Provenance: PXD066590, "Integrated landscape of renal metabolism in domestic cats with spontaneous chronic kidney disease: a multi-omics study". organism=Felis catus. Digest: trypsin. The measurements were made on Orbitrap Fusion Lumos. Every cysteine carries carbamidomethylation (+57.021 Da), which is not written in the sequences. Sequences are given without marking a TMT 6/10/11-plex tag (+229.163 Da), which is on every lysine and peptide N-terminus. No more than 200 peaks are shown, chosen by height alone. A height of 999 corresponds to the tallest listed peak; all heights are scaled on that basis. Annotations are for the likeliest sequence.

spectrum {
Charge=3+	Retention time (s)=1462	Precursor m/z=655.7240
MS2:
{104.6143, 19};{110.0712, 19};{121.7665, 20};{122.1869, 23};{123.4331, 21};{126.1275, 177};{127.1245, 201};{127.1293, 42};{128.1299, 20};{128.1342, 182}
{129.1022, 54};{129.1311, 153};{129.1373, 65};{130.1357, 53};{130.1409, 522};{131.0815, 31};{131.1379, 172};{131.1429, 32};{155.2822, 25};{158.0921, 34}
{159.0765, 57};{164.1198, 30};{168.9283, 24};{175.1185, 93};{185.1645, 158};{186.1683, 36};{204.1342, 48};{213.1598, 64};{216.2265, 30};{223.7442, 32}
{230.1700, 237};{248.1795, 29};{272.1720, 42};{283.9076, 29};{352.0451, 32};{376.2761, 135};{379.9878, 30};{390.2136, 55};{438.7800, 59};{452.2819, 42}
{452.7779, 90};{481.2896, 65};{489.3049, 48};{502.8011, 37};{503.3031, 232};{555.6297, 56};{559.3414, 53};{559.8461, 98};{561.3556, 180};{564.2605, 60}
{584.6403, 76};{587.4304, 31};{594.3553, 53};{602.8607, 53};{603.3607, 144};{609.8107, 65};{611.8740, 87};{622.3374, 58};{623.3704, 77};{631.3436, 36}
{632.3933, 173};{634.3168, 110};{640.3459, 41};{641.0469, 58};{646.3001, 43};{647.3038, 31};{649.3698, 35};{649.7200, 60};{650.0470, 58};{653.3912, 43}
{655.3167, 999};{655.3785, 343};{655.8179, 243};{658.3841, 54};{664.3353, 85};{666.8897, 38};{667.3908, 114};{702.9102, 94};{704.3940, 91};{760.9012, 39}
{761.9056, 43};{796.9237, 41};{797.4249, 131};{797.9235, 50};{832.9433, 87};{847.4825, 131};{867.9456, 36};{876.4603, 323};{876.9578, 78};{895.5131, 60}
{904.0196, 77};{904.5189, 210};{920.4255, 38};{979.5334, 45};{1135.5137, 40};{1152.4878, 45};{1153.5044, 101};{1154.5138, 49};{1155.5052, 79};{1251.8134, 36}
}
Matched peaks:
376.2761	y1 +K
561.3556	y3 +GQ
632.3933	y4 +A
847.4825	y6 +SQ
587.4304	b1 +K
452.7779	b4(2+) +TSE
503.3031	b5(2+) +T
559.8461	b6(2+) +L
603.3607	b7(2+) +S
667.3908	b8(2+) +Q
702.9102	b9(2+) +A
594.3553	b7-18(2+)
658.3841	b8-18(2+)
649.7200	prec-18(3+)
230.1700	whole tag
126.1275	tag reporter
127.1245	tag reporter
127.1293	tag reporter
128.1299	tag reporter
128.1342	tag reporter
129.1311	tag reporter
129.1373	tag reporter
130.1357	tag reporter
130.1409	tag reporter
131.1379	tag reporter
131.1429	tag reporter
Hits:
- KTSETLSQAGQK 99%
Explained intensity: 38%
Cleavages seen: 8 of 11
From protein: Tumor protein D52 (TPD52, A0ABI7W8N9)